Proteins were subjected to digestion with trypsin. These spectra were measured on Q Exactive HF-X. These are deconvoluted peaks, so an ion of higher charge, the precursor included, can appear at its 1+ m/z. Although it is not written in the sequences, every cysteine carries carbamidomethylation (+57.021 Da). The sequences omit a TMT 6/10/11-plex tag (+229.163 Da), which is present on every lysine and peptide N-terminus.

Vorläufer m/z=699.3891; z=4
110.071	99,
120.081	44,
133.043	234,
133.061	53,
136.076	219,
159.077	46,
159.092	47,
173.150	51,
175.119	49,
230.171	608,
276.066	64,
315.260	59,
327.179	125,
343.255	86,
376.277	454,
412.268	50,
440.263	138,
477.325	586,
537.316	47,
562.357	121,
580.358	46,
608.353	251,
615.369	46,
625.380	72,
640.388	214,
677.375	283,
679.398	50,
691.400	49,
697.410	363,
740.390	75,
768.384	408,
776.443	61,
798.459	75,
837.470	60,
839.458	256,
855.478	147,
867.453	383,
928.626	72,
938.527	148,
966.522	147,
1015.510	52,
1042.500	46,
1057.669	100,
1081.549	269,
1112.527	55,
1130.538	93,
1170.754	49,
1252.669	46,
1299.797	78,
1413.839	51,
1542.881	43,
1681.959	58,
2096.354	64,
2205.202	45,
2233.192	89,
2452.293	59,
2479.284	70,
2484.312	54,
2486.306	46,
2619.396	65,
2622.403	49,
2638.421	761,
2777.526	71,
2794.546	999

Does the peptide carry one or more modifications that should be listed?
No, none.

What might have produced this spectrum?
IKVEELENERNQYEWK
Confidence: firm, 99%
Other candidates: none

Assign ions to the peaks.
376.277 y1+ +K, 562.357 y2+ +W, 691.400 y3+ +E, 1252.669 y7+, 2452.293 y15+, 343.255 b1+ +I, 928.626 b4+ +KVE, 1057.669 b5+ +E, 1170.754 b6+ +L, 1299.797 b7+ +E, 1413.839 b8+ +N, 1542.881 b9+ +E, 2233.192 b14+, 1681.959 b10-NH3+, 315.260 a1+, 2205.202 a14+, 2794.546 precursor+, 136.076 imm(Y), 159.092 imm(W), 230.171 cleaved tag

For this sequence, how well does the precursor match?
The calculated m/z is 699.3890, so the error is +0.1 ppm.

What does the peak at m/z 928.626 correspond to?
Peak at m/z 928.626, assigned b4+: the first 4 residues (IKVE), charge 1+.

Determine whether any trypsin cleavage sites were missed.
2 skipped, after K2 and R10.